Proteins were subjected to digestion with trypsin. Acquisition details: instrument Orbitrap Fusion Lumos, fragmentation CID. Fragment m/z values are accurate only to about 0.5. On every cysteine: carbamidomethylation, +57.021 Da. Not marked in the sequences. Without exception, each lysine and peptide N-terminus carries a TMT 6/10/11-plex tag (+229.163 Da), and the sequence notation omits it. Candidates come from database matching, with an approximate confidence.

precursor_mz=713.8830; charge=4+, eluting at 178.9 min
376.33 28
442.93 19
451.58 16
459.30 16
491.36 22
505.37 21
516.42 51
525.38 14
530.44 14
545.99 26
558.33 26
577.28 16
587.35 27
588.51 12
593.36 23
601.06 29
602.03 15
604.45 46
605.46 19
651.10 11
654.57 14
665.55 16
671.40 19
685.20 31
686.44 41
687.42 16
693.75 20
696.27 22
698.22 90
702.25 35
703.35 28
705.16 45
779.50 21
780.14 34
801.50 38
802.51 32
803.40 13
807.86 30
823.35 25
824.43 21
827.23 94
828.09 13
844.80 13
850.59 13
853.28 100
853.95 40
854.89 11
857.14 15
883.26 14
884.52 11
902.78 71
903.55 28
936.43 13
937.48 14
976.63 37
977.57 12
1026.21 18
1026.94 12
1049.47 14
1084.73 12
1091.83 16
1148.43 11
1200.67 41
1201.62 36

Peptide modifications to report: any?
Yes, report oxidation on M7.

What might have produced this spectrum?
EDIVDTM[Oxidation]VFKPSDVMLVHFR
Match confidence: almost certain, 99%

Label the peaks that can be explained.
459.30 y3, 558.33 y4, 587.35 b3, 588.51 b3+i, 601.06 y10(2+), 671.40 y5, 686.44 b4, 687.42 b4+i, 779.50 y11(2+), 801.50 b5, 802.51 y6, 803.40 y6+i, 827.23 b10(2+), 853.28 y12(2+), 884.52 b6-H2O or y7-NH3, 902.78 y13(2+), 1026.21 b14(2+), 1026.94 y15(2+), 1049.47 b7, 1091.83 b15(2+), 1148.43 b16(2+), 1200.67 y10, 1201.62 y10+i

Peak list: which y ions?
y3, y4, y5, y6, y10, y11, y12, y13 and y15.